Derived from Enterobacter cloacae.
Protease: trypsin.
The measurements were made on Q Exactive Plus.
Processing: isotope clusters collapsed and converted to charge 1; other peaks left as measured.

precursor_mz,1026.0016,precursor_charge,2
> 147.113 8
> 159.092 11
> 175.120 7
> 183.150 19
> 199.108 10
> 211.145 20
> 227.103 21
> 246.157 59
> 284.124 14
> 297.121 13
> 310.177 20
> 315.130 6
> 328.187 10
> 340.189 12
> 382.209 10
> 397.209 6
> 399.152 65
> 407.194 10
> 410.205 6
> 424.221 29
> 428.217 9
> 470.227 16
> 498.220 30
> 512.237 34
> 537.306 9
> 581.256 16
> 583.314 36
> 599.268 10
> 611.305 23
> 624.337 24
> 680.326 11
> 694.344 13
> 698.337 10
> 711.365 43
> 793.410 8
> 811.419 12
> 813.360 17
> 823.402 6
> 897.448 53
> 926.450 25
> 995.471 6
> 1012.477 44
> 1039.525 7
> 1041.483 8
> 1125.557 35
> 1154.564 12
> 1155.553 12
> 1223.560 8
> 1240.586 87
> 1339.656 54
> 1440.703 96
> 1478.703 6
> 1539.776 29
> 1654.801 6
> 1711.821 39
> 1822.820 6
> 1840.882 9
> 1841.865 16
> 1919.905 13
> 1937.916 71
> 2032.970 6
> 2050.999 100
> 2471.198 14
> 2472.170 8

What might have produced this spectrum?
* LPEGDVTVDIDWSSLNYK 0.99

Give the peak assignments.
147.113 = y1; 159.092 = immonium W; 183.150 = a2; 199.108 = internal-PE-CO; 211.145 = b2; 227.103 = internal-PE; 284.124 = internal-PEG; 310.177 = y2; 328.187 = internal-VDI; 340.189 = b3; 397.209 = b4; 399.152 = internal-PEGD; 407.194 = y3-NH3; 424.221 = y3; 498.220 = internal-PEGDV; 512.237 = b5; 537.306 = y4; 583.314 = a6; 599.268 = internal-PEGDVT; 611.305 = b6; 624.337 = y5; 694.344 = b7-H2O; 711.365 = y6; 793.410 = b8-H2O; 811.419 = b8; 897.448 = y7; 926.450 = b9; 1012.477 = y8; 1039.525 = b10; 1125.557 = y9; 1154.564 = b11; 1223.560 = y10-NH3; 1240.586 = y10; 1339.656 = y11; 1440.703 = y12; 1539.776 = y13; 1654.801 = y14; 1711.821 = y15; 1919.905 = y17-H2O; 1937.916 = y17; 2050.999 = prec

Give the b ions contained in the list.
b2, b3, b4, b5, b6, b8, b9, b10 and b11.

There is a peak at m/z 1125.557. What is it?
m/z 1125.557 is identified as y9, representing the last 9 residues (IDWSSLNYK), charge 1+.

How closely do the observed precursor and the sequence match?
m/z (calc) = 1026.0020; error = -0.4 ppm.